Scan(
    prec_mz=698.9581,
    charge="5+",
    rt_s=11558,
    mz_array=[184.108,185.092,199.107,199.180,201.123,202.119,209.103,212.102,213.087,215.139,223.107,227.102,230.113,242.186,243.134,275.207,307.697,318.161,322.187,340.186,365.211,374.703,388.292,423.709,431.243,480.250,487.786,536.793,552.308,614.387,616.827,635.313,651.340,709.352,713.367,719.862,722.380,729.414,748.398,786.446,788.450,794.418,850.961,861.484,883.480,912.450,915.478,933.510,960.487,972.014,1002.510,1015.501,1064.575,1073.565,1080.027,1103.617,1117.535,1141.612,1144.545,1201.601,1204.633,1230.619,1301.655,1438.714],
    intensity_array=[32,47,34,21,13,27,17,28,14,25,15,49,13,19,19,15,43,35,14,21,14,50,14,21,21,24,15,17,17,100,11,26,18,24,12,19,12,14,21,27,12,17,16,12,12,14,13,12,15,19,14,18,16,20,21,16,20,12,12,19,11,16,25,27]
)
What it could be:
#1 QTPESLAHLLLEESYELVHAIDTGDDPELKK: probable
Chemical formula: C154H244N38O54
Calculated mass: 3489.7515 Da
Mass error: +0.7 ppm
Share of listed intensity explained: 56%
Taxon: Chlorobaculum tepidum
Order not shown by the fragments: Q1-T2, P3-L11, S14-V18, T23-D25, P27-E28
Fragment ions:
614.387	y5
227.102	PE internal
307.697	y5^2
199.107	TP internal
212.102	b2-H2O
1438.714	y13
202.119	a2
635.313	PESLAH internal
1301.655	y12
709.352	b7-H2O
423.709	b8-H2O^2
1080.027	y19^2
340.186	PEL internal
1073.565	b10-NH3
1117.535	y10
243.134	LE internal
242.186	LK internal
719.862	y13^2
1015.501	y18^2
536.793	b10-H2O^2
209.103	AH internal
1230.619	y11
275.207	y2
213.087	b2-NH3
365.211	y6^2
322.187	LAH internal
729.414	y6
1002.510	y9
388.292	y3
230.113	b2
201.123	SL internal
722.380	b13-H2O^2
1144.545	y20^2
Probably co-isolated: ITELQHASALWTVVLEISVLM(ox)AHFPSKDIAR, charge 5, m/z 699.18; its peaks: b2 215.139, y7 786.446, y8 933.510, b10 1064.575, y10 1141.612

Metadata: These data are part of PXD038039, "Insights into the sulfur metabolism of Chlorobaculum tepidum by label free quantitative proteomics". Sample source (organism): Chlorobaculum tepidum TLS. Recorded for this sample: material: whole cell lysate; time: 20 hours post incubation. Digest: trypsin. Fragmentation = HCD.